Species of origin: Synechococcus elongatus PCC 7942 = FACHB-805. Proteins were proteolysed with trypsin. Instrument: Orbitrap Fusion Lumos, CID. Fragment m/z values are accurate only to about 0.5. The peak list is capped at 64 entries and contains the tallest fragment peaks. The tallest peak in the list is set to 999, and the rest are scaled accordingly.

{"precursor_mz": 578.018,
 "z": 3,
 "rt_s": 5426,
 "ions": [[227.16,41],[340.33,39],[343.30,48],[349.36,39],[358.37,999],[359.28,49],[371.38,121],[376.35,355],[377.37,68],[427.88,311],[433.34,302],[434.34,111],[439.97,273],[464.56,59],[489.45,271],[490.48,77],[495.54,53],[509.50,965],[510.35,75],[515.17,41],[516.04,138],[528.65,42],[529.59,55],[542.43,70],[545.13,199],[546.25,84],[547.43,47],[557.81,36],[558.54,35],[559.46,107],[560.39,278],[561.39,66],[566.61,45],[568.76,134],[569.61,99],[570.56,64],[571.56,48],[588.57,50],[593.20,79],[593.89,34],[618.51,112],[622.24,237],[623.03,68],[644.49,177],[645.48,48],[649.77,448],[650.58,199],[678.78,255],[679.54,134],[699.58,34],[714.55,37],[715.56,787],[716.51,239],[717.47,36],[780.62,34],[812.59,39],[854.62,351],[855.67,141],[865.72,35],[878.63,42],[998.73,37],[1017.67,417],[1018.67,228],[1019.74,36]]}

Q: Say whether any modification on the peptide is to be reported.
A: Yes, the following: a TMT 6/10/11-plex tag on the N-terminus and a TMT 6/10/11-plex tag on K11.

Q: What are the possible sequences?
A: [TMT6plex]-GFPLPLYPELK[TMT6plex]
Estimated confidence: very strong

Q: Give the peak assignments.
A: 358.37 y1-H2O or y4(2+), 509.50 b7(2+), 715.56 y4, 649.77 y9(2+), 1017.67 b7, 376.35 y1, 854.62 b6, 427.88 b6(2+), 439.97 y5(2+), 489.45 y2, 678.78 b10(2+), 716.51 y4 13C, 622.24 b9(2+), 1018.67 b7 13C, 545.13 y7(2+), 644.49 b4, 855.67 b6 13C, 371.38 b5(2+), 618.51 y3, 490.48 y2 13C, 377.37 y1 13C, 645.48 b4 13C, 878.63 y5